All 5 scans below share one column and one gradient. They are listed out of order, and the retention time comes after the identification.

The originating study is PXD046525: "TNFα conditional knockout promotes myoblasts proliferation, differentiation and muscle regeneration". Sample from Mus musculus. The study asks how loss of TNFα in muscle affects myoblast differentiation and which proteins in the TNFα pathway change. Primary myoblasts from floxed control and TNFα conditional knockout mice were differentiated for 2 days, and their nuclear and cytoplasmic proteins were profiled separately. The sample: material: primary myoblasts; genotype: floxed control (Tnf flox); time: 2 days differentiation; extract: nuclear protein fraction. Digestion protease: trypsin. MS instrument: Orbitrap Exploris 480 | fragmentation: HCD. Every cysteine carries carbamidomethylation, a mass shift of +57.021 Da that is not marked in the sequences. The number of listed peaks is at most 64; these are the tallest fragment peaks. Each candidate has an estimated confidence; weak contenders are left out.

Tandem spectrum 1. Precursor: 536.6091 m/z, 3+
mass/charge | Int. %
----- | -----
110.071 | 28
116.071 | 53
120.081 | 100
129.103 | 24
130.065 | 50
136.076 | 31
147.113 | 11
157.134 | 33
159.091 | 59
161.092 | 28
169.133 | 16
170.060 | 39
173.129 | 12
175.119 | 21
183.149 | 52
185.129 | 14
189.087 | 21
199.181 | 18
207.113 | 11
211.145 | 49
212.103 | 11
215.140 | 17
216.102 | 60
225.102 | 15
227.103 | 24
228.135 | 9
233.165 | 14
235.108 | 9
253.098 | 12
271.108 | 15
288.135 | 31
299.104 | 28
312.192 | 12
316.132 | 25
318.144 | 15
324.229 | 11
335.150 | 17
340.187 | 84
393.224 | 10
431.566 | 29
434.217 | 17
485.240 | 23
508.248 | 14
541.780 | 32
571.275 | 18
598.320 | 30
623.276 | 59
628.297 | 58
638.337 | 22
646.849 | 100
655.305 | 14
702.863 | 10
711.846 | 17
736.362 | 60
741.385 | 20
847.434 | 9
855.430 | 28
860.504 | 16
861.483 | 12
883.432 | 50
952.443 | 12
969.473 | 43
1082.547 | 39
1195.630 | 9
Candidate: WEPLLNNLGHVCR
ID confidence: 99%
Marked peaks: H immonium = 110.071, W immonium = 159.091, y1 = 175.119, a2 = 288.135, b2 = 316.132, int. PLL = 324.229, y2 = 335.150, int. EPL = 340.187, y11^3+ = 431.566, y3 = 434.217, y8^2+ = 485.240, b4-18 = 508.248, y9^2+ = 541.780, y4 = 571.275, y10^2+ = 598.320, y5 = 628.297, y11-17^2+ = 638.337, y11^2+ = 646.849, y12-17^2+ = 702.863, b6-17 = 736.362, y6 = 741.385, y7 = 855.430, y8-17 = 952.443, y8 = 969.473, y9 = 1082.547, y10 = 1195.630
Eluted at 58.9 min

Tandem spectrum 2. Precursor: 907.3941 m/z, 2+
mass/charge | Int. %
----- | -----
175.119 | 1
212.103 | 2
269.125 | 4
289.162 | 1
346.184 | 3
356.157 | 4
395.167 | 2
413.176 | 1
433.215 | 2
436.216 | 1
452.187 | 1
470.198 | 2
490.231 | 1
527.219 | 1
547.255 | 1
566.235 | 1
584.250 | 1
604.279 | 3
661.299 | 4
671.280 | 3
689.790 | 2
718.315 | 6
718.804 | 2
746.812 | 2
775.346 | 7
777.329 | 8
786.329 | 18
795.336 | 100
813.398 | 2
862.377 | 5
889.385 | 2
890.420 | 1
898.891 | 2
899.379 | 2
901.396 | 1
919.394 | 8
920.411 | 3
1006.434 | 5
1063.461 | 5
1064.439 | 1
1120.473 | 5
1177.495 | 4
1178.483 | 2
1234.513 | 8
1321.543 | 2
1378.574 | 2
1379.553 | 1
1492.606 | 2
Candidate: [Gln->pyro-Glu]-QIPGGGSGGGGSGSGGGGGGSGGGR
ID confidence: 99%
Marked peaks: y1 = 175.119, int. PGG = 212.103, int. PGGG = 269.125, y3 = 289.162, y4 = 346.184, int. PGGGS = 356.157, int. PGGGSG = 413.176, y5 = 433.215, b5 = 436.216, y6 = 490.231, y7 = 547.255, y8 = 604.279, y9 = 661.299, y20^2+ = 689.790, y10 = 718.315, y22^2+ = 746.812, y11 = 775.346, y23-18^2+ = 786.329, y23^2+ = 795.336, y12 = 862.377, precursor-17^2+ = 898.891, y13-18 = 901.396, y13 = 919.394, y14 = 1006.434, y15 = 1063.461, y16 = 1120.473, y17 = 1177.495, y18 = 1234.513, y19 = 1321.543, y20 = 1378.574, y22 = 1492.606
Eluted at 16.8 min

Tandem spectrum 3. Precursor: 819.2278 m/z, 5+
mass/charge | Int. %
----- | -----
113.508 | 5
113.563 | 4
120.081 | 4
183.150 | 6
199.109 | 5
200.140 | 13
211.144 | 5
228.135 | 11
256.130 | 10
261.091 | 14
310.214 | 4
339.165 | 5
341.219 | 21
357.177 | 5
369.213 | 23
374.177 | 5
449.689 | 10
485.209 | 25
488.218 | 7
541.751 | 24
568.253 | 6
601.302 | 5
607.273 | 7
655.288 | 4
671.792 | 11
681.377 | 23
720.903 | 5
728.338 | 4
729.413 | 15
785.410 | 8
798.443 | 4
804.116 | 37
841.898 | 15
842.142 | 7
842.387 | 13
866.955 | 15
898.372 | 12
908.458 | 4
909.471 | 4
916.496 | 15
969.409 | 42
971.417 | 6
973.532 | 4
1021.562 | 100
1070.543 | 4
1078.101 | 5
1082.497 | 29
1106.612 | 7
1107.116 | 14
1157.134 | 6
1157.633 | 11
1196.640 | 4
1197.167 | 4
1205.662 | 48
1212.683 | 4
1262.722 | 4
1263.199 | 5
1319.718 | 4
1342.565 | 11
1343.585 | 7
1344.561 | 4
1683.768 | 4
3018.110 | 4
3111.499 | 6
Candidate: HLEGMSDQAIMELNLPTGIPIVYELDQNLKPTKPMR
ID confidence: 99%
Marked peaks: int. LP-28 = 183.150, int. PT = 199.109, int. LN-28 = 200.140, int. LP = 211.144, int. LN = 228.135, int. PTG = 256.130, int. ME = 261.091, int. PIV = 310.214, int. ELN-18 = 339.165, int. LNL = 341.219, int. ELN = 357.177, int. LPTG = 369.213, int. IME = 374.177, b8^2+ = 449.689, b9^2+ = 485.209, int. MELN = 488.218, b10^2+ = 541.751, b5 = 568.253, b11^2+ = 607.273, b6 = 655.288, b12^2+ = 671.792, y17^3+ = 681.377, y12^2+ = 720.903, b13^2+ = 728.338, y6 = 729.413, y21^3+ = 804.116, b15^2+ = 841.898, y14^2+ = 866.955, b8 = 898.372, y15^2+ = 916.496, b9 = 969.409, y17^2+ = 1021.562, y18^2+ = 1078.101, b10 = 1082.497, y19^2+ = 1106.612, y19^2+ 13C = 1107.116, y20^2+ = 1157.134, y20^2+ 13C = 1157.633, y21^2+ = 1205.662, y10 = 1212.683, b12 = 1342.565
Eluted at 87.3 min

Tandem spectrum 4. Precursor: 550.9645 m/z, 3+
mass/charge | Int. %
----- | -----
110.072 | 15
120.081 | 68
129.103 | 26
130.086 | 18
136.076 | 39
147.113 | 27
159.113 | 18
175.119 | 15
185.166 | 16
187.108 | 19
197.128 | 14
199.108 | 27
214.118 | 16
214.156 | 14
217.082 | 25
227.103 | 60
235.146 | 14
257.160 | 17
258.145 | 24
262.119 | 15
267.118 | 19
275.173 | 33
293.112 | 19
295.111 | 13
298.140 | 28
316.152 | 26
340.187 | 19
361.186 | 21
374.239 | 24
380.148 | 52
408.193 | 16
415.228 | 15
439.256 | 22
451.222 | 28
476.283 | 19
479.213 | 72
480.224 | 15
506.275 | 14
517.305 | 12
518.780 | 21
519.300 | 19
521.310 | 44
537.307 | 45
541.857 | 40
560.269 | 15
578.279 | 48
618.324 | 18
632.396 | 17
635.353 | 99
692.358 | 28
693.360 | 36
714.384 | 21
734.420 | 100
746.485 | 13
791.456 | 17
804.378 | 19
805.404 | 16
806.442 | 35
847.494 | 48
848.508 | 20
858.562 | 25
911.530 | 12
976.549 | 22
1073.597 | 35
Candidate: VSEYVPEIVNFVQK
ID confidence: 99%
Marked peaks: F immonium = 120.081, y1-18 = 129.103, y1-17 = 130.086, Y immonium = 136.076, y1 = 147.113, a2 = 159.113, b2 = 187.108, int. VP = 197.128, int. PE-28 = 199.108, int. VN = 214.118, int. SE = 217.082, int. PE = 227.103, y2-18 = 257.160, y2-17 = 258.145, int. NF = 262.119, y2 = 275.173, int. EY = 293.112, b3-18 = 298.140, b3 = 316.152, int. PEI = 340.187, int. VNF = 361.186, y3 = 374.239, int. SEY = 380.148, int. VPEI = 439.256, a4 = 451.222, b4 = 479.213, y4 = 521.310, y9^2+ = 537.307, b5-18 = 560.269, b5 = 578.279, y5-17 = 618.324, y5 = 635.353, y6 = 734.420, b7 = 804.378, y7 = 847.494, y8 = 976.549, y9 = 1073.597
Eluted at 77.7 min

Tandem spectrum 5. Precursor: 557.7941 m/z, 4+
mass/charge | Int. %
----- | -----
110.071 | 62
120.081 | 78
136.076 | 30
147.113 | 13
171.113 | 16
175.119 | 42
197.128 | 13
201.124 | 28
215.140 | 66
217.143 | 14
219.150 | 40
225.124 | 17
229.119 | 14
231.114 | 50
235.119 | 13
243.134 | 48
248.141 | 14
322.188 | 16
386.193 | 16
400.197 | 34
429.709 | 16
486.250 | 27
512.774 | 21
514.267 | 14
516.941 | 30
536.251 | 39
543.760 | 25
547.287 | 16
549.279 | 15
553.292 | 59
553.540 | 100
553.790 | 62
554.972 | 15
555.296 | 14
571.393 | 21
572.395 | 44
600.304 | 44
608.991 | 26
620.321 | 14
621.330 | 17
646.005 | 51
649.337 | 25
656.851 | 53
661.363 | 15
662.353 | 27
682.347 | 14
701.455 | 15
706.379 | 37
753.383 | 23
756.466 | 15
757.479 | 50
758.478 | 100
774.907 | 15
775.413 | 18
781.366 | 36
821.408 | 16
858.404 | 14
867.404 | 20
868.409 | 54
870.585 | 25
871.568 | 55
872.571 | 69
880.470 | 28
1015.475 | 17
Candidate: QFQYLHVLLDLSSHEKDR
ID confidence: 99%
Marked peaks: H immonium = 110.071, F immonium = 120.081, Y immonium = 136.076, y1 = 175.119, a2 = 248.141, y6^2+ = 386.193, b6-18^2+ = 400.197, y7^2+ = 429.709, y8^2+ = 486.250, y13^3+ = 516.941, y9^2+ = 543.760, y4 = 547.287, precursor-18^4+ = 553.292, precursor-17^4+ = 553.540, precursor-17^4+ 13C = 553.790, y10^2+ = 600.304, y15^3+ = 608.991, b10-18^2+ = 620.321, y11^2+ = 656.851, y12^2+ = 706.379, y13^2+ = 774.907, y13^2+ 13C = 775.413, y7 = 858.404
Eluted at 72.3 min